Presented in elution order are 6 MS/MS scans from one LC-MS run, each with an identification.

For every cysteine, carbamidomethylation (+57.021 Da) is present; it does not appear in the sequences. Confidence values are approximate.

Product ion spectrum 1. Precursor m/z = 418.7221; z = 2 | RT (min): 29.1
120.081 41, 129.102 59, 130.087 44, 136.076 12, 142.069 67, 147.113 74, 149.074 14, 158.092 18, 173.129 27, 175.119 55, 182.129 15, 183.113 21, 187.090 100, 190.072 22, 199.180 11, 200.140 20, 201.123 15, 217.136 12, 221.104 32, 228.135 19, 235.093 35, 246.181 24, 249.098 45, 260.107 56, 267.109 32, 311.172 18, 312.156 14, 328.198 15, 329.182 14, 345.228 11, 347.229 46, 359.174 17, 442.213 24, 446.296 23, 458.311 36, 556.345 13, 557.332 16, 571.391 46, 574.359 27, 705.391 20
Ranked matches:
- MMQVTVK [high]
Identified fragments: 147.113 (y1), 129.102 (y1-H2O), 347.229 (y3), 130.087 (y1-NH3), 235.093 (a2), 574.359 (y5), 246.181 (y2), 446.296 (y4), 705.391 (y6), 311.172 (internal QVT-H2O), 359.174 (internal MQV), 557.332 (y5-NH3), 329.182 (internal QVT), 556.345 (y5-H2O)

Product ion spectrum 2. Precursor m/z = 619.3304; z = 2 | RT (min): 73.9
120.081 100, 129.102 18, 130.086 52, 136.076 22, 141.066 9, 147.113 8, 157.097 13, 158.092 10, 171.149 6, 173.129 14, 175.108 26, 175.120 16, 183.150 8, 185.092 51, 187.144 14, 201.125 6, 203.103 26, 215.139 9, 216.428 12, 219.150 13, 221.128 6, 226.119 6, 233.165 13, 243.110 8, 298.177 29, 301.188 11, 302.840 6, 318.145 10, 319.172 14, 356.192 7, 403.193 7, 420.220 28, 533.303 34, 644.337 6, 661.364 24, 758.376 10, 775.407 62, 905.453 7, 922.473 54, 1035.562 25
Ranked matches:
- TTLFNQLTGSR [high]
Identified fragments: 120.081 (imm(F)), 775.407 (y7), 922.473 (y8), 185.092 (b2-H2O), 533.303 (y5), 298.177 (b3-H2O), 420.220 (y4), 175.108 (a2), 203.103 (b2), 1035.562 (y9), 661.364 (y6), 175.120 (y1), 187.144 (internal TL-CO), 319.172 (y3), 158.092 (y1-NH3), 758.376 (y7-NH3), 215.139 (internal TL), 243.110 (internal NQ), 905.453 (y8-NH3), 356.192 (internal NQL), 403.193 (y4-NH3), 644.337 (y6-NH3)

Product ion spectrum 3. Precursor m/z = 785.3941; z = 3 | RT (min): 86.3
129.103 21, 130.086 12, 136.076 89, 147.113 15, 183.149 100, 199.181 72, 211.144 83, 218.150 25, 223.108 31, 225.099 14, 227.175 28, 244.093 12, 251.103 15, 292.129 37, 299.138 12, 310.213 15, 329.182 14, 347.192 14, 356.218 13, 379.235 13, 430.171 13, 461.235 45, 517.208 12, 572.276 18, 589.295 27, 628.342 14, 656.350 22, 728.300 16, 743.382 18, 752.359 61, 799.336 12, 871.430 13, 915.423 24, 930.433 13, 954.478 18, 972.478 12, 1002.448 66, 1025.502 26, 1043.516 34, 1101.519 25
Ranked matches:
- LIEYHSQTAPLVSYYQNEAK [high]
Identified fragments: 183.149 (internal PL-CO), 136.076 (imm(Y)), 211.144 (internal PL), 199.181 (a2), 1002.448 (y8), 752.359 (y6), 461.235 (y4), 292.129 (internal YQ), 1043.516 (b9), 223.108 (internal SY-CO), 227.175 (b2), 589.295 (y5), 1025.502 (b9-H2O), 218.150 (y2), 1101.519 (y9), 915.423 (y7), 129.103 (y1-H2O), 147.113 (y1), 310.213 (internal PLV), 251.103 (internal SY), 329.182 (y3-H2O), 225.099 (internal HS), 347.192 (y3), 356.218 (b3), 871.430 (b7), 430.171 (internal EYH), 244.093 (internal NE), 972.478 (b8), 130.086 (y1-NH3), 517.208 (internal EYHS)

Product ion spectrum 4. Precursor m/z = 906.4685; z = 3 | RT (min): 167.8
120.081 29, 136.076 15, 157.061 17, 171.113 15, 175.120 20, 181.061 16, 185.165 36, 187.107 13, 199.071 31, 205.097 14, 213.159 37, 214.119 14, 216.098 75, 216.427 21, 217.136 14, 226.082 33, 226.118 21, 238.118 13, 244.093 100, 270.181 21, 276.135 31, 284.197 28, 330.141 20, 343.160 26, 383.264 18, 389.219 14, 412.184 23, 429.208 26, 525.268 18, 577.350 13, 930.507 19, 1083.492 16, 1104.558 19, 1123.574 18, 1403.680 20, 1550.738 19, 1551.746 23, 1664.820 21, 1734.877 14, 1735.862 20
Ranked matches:
- NEVSGANVLVAIFSEQESHAAYLLR [fairly high]
Identified fragments: 244.093 (b2), 216.098 (a2), 213.159 (internal VL), 185.165 (internal VL-CO), 226.082 (b2-H2O), 120.081 (imm(F)), 284.197 (internal LVA), 343.160 (b3), 412.184 (b4-H2O), 1551.746 (y13 isotope), 1403.680 (y12), 175.120 (y1), 330.141 (internal SGAN), 930.507 (y8), 1550.738 (y13), 383.264 (internal VLVA), 136.076 (imm(Y)), 171.113 (internal VA), 214.119 (internal NV), 1734.877 (y15), 187.107 (internal VS)

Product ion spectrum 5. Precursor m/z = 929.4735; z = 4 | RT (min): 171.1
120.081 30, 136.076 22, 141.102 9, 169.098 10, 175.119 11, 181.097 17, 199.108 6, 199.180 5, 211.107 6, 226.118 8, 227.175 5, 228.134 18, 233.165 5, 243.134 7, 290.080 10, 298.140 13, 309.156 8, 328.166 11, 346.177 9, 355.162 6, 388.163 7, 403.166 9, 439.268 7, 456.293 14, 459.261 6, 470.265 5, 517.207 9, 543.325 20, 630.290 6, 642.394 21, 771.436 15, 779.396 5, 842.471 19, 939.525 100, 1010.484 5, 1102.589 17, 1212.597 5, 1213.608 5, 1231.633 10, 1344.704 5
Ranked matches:
- VQCEIFEEVAESHLIQPTFIIEYPAEVSPLAR [fairly high]
Identified fragments: 939.525 (y9), 120.081 (imm(F)), 136.076 (imm(Y)), 642.394 (y6), 543.325 (y5), 842.471 (y8), 228.134 (b2), 1102.589 (y10), 181.097 (internal PT-H2O), 771.436 (y7), 456.293 (y4), 298.140 (internal PAE), 328.166 (internal PTF-H2O), 175.119 (y1), 169.098 (internal PA), 1231.633 (y11), 290.080 (internal CE), 346.177 (internal PTF), 141.102 (internal PA-CO), 517.207 (b4), 403.166 (internal CEI), 226.118 (internal QP), 243.134 (internal EI), 388.163 (b3), 439.268 (y4-NH3), 630.290 (b5), 459.261 (internal PTFI), 211.107 (b2-NH3), 199.108 (internal PT), 199.180 (internal LI-CO), 227.175 (internal LI), 1344.704 (y12), 470.265 (y9^2)

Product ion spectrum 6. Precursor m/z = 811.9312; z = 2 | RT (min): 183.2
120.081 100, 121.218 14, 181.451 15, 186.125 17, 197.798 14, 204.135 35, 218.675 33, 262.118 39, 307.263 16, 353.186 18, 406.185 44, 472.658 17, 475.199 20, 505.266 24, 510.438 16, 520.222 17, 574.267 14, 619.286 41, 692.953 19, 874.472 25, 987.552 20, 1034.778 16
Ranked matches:
- QFFNVIQQLVSDGK [fairly high]
Identified fragments: 120.081 (imm(F)), 406.185 (y4), 619.286 (b5-NH3), 262.118 (internal FN), 204.135 (y2), 874.472 (y8), 505.266 (y5), 987.552 (y9), 186.125 (y2-H2O), 520.222 (b4-NH3)

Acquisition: Species listed for the study: Candida albicans and Proteus mirabilis HI4320. The sample: strain: HI4320; medium: KBM cell culture medium; treatment: none (unconditioned medium); time: 5 h. Digestion: trypsin. Mass spectrometer: Q Exactive HF.